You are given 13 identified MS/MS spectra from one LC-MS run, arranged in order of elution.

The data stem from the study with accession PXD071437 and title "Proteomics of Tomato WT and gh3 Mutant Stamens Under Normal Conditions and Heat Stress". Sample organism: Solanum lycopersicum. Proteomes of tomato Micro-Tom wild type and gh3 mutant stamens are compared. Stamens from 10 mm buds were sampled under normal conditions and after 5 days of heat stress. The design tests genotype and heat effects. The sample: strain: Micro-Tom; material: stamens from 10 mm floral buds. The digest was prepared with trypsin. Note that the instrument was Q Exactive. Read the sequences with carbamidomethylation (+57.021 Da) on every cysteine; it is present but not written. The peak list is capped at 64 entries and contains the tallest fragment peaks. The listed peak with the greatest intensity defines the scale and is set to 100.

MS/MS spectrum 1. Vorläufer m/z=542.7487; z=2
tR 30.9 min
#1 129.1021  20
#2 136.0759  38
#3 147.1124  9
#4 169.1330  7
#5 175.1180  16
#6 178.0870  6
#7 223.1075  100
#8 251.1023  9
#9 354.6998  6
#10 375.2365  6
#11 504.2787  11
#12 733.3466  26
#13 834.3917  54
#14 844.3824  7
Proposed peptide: SYTNDELSR 99%
Assignments: a2+ = 223.1075; y7+ = 834.3917; Imm-Y = 136.0759; y6+ = 733.3466; y1+ = 175.1180; y4+ = 504.2787; b2+ = 251.1023; y3+ = 375.2365

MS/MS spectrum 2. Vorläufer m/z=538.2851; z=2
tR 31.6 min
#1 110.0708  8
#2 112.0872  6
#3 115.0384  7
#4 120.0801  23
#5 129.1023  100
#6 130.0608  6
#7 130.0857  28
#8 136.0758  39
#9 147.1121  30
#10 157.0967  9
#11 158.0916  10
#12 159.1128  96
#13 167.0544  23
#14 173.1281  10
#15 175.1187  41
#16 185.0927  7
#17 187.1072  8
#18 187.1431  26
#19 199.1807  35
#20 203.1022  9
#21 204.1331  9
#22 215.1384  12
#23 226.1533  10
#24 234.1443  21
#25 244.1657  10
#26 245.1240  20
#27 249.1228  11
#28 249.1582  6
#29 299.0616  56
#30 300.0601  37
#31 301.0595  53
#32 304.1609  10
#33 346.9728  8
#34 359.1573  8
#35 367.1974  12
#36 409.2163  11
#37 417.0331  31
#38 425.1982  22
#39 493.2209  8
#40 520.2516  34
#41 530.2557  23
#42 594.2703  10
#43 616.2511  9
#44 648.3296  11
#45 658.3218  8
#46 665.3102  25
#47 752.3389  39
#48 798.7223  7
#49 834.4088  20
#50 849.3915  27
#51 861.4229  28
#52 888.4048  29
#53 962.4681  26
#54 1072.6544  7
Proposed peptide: LIPSATSGDSK 99%
Assignments: y1-H2O+ = 129.1023; y8+ = 752.3389; a2+ = 199.1807; y1+ = 147.1121; y1-NH3+ = 130.0857; y9+ = 849.3915; y10+ = 962.4681; y7+ = 665.3102; y9++ = 425.1982; y2+ = 234.1443; y6+ = 594.2703; y5+ = 493.2209

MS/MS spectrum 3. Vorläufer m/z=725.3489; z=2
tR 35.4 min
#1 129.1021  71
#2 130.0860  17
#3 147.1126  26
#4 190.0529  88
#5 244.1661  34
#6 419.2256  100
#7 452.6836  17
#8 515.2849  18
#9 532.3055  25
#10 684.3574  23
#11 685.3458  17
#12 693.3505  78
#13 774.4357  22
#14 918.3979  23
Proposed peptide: [+42.0106]-M[+15.9949]ENDKEIIGSQK 90%
Assignments: y4+ = 419.2256; b1+ = 190.0529; prec-CH4SO++ = 693.3505; y1-H2O+ = 129.1021; y1+ = 147.1126; y5+ = 532.3055; b7+ = 918.3979; y7+ = 774.4357; y5-NH3+ = 515.2849; y1-NH3+ = 130.0860

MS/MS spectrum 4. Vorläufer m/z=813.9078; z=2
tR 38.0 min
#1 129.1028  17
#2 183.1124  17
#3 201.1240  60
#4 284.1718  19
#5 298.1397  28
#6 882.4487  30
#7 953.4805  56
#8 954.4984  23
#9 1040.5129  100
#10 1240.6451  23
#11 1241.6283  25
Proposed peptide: EVSASLSAGNNDVVHK 90%
Assignments: y10+ = 1040.5129; a2+ = 201.1240; y9+ = 953.4805; y8+ = 882.4487; b3-H2O+ = 298.1397; y2+ = 284.1718; y1-H2O+ = 129.1028

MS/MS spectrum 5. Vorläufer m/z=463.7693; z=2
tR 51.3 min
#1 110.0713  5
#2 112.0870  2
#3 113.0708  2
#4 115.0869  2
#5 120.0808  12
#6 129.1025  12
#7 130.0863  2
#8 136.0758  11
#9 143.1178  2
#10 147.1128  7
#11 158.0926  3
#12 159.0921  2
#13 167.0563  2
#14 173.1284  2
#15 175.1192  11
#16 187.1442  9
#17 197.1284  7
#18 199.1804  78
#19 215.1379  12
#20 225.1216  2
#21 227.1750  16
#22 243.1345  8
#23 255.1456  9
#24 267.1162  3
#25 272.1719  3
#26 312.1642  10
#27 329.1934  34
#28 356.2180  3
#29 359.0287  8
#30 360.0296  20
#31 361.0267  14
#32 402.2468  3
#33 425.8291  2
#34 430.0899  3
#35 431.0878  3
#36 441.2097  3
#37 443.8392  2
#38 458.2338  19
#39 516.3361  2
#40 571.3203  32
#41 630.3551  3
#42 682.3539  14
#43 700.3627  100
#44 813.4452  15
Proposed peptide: LIEIEGPR 99%
Assignments: y6+ = 700.3627; a2+ = 199.1804; y3+ = 329.1934; y5+ = 571.3203; y4+ = 458.2338; b2+ = 227.1750; y7+ = 813.4452; y6-H2O+ = 682.3539; internal-IE-CO = 215.1379; y1+ = 175.1192; y3-NH3+ = 312.1642; y2-NH3+ = 255.1456; internal-IE = 243.1345; b3+ = 356.2180; y4-NH3+ = 441.2097; y2+ = 272.1719; y1-NH3+ = 158.0926; Imm-R-NH3 = 112.0870; internal-IE-H2O = 225.1216

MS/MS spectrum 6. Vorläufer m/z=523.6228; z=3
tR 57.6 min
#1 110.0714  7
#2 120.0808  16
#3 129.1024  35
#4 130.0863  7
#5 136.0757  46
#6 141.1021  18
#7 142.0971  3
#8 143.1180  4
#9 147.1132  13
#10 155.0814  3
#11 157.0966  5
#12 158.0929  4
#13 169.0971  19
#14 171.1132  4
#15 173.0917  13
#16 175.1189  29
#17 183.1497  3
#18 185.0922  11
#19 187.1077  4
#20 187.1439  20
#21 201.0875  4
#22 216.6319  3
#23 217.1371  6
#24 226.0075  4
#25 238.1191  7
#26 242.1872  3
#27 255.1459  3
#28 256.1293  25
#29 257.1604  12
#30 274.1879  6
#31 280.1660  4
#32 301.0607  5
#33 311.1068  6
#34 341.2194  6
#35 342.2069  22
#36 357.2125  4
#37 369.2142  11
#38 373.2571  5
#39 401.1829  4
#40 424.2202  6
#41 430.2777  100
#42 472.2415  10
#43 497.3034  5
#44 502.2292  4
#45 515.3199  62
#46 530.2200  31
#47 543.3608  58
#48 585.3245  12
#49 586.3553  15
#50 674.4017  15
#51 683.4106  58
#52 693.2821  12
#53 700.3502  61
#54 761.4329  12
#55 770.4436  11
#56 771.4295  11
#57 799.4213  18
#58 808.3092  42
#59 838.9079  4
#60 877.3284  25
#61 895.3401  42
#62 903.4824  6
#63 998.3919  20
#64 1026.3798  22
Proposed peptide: KLDDLDVSPAPSALK 99%
Assignments: y5+ = 515.3199; b6+ = 700.3502; y7+ = 683.4106; y1-H2O+ = 129.1024; internal-SPA = 256.1293; y7++ = 342.2069; b7+ = 799.4213; y6+ = 586.3553; y1+ = 147.1132; b5+ = 585.3245; y8+ = 770.4436; internal-PSAL = 369.2142; a7+ = 771.4295; b4+ = 472.2415; y1-NH3+ = 130.0863; internal-SPA-H2O = 238.1191; internal-PAPSA = 424.2202; y5-H2O+ = 497.3034; b3+ = 357.2125; b2+ = 242.1872
Looks chimeric with: RDEEYDSMIGVVR, 3+, precursor 523.58. Ions: y1+ = 175.1189; y2+ = 274.1879; y3+ = 373.2571; y4+ = 430.2777; b4+ = 530.2200; y5+ = 543.3608; y6+ = 674.4017; b5+ = 693.2821; y7+ = 761.4329; b6+ = 808.3092; b7+ = 895.3401; b8+ = 1026.3798

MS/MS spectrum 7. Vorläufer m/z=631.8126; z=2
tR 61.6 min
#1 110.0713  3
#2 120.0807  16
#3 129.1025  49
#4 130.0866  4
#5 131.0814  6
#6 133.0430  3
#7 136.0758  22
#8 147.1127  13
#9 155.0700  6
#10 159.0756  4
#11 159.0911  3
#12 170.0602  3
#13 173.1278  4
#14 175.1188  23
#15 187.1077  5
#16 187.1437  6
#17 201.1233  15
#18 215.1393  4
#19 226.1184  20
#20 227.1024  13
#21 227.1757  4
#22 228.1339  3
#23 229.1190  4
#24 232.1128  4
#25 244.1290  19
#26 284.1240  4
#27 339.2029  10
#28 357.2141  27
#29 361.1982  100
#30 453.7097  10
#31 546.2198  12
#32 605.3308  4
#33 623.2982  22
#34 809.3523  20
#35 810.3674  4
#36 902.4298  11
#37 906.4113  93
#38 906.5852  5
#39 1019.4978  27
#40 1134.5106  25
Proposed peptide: KTCDWKSLPGA 90%
Assignments: b7+ = 906.4113; y4+ = 357.2141; b8+ = 1019.4978; prec-NH3++ = 623.2982; y3-H2O+ = 226.1184; y3+ = 244.1290; y4-H2O+ = 339.2029; b7++ = 453.7097; Imm-C(cam) = 133.0430; Imm-W = 159.0911

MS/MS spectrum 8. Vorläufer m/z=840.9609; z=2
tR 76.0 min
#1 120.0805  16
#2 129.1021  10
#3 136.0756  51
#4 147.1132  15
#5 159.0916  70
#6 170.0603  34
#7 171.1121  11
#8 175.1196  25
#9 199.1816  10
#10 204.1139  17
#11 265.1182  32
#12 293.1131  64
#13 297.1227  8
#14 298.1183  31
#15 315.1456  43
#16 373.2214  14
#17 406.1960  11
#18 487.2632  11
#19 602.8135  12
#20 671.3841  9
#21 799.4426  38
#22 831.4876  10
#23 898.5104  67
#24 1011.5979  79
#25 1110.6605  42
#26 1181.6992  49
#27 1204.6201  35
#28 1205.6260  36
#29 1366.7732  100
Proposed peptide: WQGQAVLVQIANPTR 99%
Assignments: y13+ = 1366.7732; y9+ = 1011.5979; Imm-W = 159.0916; y8+ = 898.5104; y11+ = 1181.6992; b2+ = 315.1456; y10+ = 1110.6605; y7+ = 799.4426; b2-NH3+ = 298.1183; y1+ = 175.1196; y3+ = 373.2214; y4+ = 487.2632; internal-AV = 171.1121; y6+ = 671.3841

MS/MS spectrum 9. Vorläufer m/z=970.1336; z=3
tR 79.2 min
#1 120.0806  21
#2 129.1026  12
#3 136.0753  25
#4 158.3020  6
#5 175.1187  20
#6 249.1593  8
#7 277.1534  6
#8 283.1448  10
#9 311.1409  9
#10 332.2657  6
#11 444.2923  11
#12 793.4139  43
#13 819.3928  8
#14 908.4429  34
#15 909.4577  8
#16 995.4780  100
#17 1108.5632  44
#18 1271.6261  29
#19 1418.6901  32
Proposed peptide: VKEEQIDGGSSSSSVFYLSDGYEGVLR 90%
Assignments: y9+ = 995.4780; y10+ = 1108.5632; y7+ = 793.4139; y8+ = 908.4429; y12+ = 1418.6901; y11+ = 1271.6261; Imm-Y = 136.0753; Imm-F = 120.0806; y1+ = 175.1187; y4+ = 444.2923; internal-FY-CO = 283.1448; internal-FY = 311.1409; internal-YL-CO = 249.1593; b16++ = 819.3928; internal-YL = 277.1534

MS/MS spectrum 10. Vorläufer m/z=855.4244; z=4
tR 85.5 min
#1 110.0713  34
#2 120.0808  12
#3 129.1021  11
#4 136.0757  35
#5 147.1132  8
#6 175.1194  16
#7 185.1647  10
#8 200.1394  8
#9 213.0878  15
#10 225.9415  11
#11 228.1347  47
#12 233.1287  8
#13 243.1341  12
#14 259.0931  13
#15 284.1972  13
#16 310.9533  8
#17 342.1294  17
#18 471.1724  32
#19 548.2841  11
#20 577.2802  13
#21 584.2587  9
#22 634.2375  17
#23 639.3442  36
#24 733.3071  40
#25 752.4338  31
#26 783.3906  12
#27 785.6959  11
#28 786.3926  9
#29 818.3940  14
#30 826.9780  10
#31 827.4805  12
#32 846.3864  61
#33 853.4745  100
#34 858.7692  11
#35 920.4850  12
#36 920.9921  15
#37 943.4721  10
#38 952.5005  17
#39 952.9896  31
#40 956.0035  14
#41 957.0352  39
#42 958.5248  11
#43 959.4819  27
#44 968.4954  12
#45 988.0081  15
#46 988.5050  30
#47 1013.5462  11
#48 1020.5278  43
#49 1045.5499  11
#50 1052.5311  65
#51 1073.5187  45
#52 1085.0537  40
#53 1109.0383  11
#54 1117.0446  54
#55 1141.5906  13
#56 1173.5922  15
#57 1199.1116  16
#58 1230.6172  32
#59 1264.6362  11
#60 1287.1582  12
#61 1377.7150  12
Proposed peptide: IPDEEYVLNLEEAEM[+15.9949]VRPGEHVTILTYSR 90%
Assignments: y7+ = 853.4745; y18++ = 1052.5311; b7+ = 846.3864; y19++ = 1117.0446; internal-LN = 228.1347; b9+ = 1073.5187; y18-CH4SO++ = 1020.5278; internal-PDEEYV = 733.3071; y19-CH4SO++ = 1085.0537; y5+ = 639.3442; Imm-Y = 136.0757; Imm-H = 110.0713; y21++ = 1230.6172; internal-PDEE = 471.1724; y6+ = 752.4338; y17++ isotope = 988.5050; b8+ = 959.4819; internal-PDE = 342.1294; y16++ = 952.5005; internal-PDEEY = 634.2375; y1+ = 175.1194; y16-CH4SO++ isotope = 920.9921; y20++ = 1173.5922; internal-PD = 213.0878; y17++ = 988.0081; a7+ = 818.3940; y17-CH4SO++ = 956.0035; y20-CH4SO++ = 1141.5906; internal-EE = 259.0931; y16-CH4SO++ = 920.4850; y22++ = 1287.1582; internal-LE = 243.1341; b5+ = 584.2587; internal-LN-CO = 200.1394

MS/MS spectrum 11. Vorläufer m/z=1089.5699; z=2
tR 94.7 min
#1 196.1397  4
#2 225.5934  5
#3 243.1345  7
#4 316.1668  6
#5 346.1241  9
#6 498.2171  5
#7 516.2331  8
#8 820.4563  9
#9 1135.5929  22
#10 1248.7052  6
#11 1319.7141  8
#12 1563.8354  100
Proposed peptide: TDELGVPFAITVDSASSVTIR 90%
Assignments: y15+ = 1563.8354; y11+ = 1135.5929; y8+ = 820.4563; b3+ = 346.1241; y13+ = 1319.7141; b5+ = 516.2331; internal-EL = 243.1345; internal-PFA = 316.1668; b5-H2O+ = 498.2171

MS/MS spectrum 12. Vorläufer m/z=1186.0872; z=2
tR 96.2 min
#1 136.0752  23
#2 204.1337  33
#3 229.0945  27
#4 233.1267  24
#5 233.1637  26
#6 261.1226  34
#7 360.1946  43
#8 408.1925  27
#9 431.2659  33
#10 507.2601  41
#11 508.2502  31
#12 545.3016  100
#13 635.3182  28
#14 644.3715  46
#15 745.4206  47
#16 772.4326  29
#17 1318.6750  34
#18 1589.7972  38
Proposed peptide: VPYFQFSENNWTLTVNNIGK 90%
Assignments: y5+ = 545.3016; y7+ = 745.4206; y6+ = 644.3715; b3+ = 360.1946; b4+ = 507.2601; y14+ = 1589.7972; internal-PY = 261.1226; y2+ = 204.1337; y4+ = 431.2659; b5+ = 635.3182; internal-NN = 229.0945; internal-PYF = 408.1925; internal-PY-CO = 233.1267; Imm-Y = 136.0752

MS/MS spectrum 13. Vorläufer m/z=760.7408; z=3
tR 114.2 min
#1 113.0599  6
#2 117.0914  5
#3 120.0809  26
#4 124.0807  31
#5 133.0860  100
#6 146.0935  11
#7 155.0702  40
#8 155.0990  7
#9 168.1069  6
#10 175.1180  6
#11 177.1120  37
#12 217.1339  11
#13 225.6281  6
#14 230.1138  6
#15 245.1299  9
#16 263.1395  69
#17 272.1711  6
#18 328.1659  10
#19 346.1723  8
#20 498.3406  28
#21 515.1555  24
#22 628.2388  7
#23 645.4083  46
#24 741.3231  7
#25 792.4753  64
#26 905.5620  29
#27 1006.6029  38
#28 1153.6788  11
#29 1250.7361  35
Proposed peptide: EQCDLILASPFTLFFPLLR 90%
Assignments: y6+ = 792.4753; y5+ = 645.4083; y8+ = 1006.6029; y10+ = 1250.7361; y7+ = 905.5620; y4+ = 498.3406; Imm-F = 120.0809; b4-H2O+ = 515.1555; y9+ = 1153.6788; internal-PF-CO = 217.1339; internal-PF = 245.1299; b6-H2O+ = 741.3231; b5-H2O+ = 628.2388; a2+ = 230.1138; y1+ = 175.1180